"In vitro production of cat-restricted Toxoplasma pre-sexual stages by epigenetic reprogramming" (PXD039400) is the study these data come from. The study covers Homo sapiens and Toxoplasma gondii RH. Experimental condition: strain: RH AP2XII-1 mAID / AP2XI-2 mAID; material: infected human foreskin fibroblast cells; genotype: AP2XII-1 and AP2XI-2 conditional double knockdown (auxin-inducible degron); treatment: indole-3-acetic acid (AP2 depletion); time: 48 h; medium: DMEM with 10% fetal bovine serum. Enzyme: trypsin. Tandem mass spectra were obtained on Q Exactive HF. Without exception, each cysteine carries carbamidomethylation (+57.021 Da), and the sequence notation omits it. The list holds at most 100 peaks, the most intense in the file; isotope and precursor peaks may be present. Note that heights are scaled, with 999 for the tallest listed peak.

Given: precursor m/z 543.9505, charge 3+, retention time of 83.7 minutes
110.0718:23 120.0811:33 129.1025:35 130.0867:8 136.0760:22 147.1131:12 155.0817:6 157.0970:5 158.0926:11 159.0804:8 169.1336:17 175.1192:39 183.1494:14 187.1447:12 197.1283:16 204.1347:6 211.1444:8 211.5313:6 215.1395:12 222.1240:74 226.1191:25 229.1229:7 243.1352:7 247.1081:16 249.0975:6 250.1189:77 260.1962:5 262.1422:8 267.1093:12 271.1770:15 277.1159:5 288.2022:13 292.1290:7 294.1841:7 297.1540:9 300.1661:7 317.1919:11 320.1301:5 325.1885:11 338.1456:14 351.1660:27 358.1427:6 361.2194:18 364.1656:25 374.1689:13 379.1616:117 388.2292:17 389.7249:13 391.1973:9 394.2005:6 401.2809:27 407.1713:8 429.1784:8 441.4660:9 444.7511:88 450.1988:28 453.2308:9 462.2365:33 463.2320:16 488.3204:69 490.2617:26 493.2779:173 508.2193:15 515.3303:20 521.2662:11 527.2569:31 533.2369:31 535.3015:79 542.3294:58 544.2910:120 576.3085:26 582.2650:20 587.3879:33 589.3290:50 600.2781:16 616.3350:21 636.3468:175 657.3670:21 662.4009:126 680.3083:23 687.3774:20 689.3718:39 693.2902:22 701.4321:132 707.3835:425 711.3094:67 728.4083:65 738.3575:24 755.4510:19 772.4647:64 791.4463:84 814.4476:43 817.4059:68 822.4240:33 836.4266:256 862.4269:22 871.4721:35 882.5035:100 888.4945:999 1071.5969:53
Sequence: EHASTGQFANVSIIR (confidence 0.90)
Mods: none | Formula: C70H112N22O23 | Precursor error: +1.6 ppm | Intensity explained: 12% | Measured neutral mass: 1628.830 Da
Assignments: 110.0718: imm. H, 120.0811: imm. F, 158.0926: y1-NH3, 175.1192: y1, 249.0975: b2-H2O, 267.1093: b2, 271.1770: y2-NH3, 288.2022: y2, 292.1290: b6 2+, 338.1456: b3, 407.1713: b4-H2O, 488.3204: y4, 508.2193: b5-H2O, 587.3879: y5, 693.2902: b7-H2O, 701.4321: y6, 711.3094: b7, 755.4510: y7-NH3, 772.4647: y7
Probable second peptide in the scan: VPPEFLVQR [z=2] - 197.1283: b2, 294.1841: b3, 515.3303: y4, 662.4009: y5, 791.4463: y6, 888.4945: y7